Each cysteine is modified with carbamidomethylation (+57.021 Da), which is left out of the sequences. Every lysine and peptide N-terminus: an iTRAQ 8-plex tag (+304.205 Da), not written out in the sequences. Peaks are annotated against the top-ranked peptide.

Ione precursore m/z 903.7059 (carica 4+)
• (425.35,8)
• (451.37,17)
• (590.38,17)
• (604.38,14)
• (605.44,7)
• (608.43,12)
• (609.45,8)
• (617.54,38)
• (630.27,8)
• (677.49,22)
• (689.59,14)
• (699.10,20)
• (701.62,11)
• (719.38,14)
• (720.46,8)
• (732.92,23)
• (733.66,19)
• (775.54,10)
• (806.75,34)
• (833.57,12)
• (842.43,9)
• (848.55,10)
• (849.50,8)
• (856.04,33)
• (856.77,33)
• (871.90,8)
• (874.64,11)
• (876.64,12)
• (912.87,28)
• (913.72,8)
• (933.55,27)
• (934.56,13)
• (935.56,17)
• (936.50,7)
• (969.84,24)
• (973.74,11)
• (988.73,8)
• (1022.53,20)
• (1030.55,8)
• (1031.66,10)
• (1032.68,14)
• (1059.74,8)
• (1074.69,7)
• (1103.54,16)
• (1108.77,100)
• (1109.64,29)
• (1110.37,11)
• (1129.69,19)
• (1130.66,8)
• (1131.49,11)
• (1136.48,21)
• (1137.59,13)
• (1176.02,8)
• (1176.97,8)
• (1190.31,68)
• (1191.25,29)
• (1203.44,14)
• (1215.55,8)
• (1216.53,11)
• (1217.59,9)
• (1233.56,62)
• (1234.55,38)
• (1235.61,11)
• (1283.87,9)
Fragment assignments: 604.38 y4+, 719.38 y5+ +D, 848.55 y6+ +E, 935.56 y7+ +S, 1022.53 y8+ +S, 1136.48 y9+ +N, 1233.56 y10+ +P, 617.54 y10++, 699.10 y11++ +Y, 1074.69 y17++, 590.38 b3+ +GLD, 689.59 b4+ +V, 933.55 b6+ +ED, 1032.68 b7+ +V, 732.92 b8++ +K, 806.75 b9++ +F, 856.04 b10++ +V, 912.87 b11++ +I, 969.84 b12++ +N, 1108.77 b14++ +YD, 1190.31 b15++ +Y, 1215.55 y10-H2O+, 1216.53 y10-NH3+, 605.44 y4+ 13C, 720.46 y5+ 13C, 934.56 b6+ 13C, 936.50 y7+ 13C, 1137.59 y9+ 13C, 1217.59 y10-NH3+ 13C, 1234.55 y10+ 13C
Candidates: {"GLDVEDVKFVINYDYPNSSEDYIH(ox)R": "medium, 65%"}

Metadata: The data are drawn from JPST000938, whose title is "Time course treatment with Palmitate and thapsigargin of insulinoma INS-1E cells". The sample under study is from Rattus rattus. Protein digestion was performed with trypsin. The instrument in this experiment was LTQ Orbitrap Velos; ions were fragmented by CID. Expect fragment mass errors of up to 0.5 m/z.